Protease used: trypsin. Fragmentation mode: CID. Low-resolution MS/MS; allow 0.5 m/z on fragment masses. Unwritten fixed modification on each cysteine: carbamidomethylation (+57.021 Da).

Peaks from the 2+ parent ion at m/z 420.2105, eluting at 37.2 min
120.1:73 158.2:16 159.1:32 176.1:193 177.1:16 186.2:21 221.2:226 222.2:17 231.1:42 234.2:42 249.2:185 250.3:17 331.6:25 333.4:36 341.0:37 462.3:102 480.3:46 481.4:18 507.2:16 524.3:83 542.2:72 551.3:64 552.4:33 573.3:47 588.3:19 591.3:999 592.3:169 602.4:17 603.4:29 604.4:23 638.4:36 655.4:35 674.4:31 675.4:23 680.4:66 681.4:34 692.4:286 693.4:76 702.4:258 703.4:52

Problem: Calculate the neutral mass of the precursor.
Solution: By the relation M = (m/z − 1.00728) × 2, M is 838.406 Da.

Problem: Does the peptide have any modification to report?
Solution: The answer is no.

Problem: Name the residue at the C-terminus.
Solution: K = lysine.

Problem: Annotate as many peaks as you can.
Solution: 221.2 [a2] | 231.1 [b2-H2O] | 234.2 [y2] | 249.2 [b2] | 333.4 [y3] | 462.3 [y4] | 573.3 [y5-H2O] | 588.3 [b5-H2O] | 591.3 [y5] | 592.3 [y5 isotope] | 674.4 [y6-H2O] | 692.4 [y6] | 693.4 [b6]

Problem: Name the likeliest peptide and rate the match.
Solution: FTEEVSK
Estimated probability: 0.99
Alternative assignments: none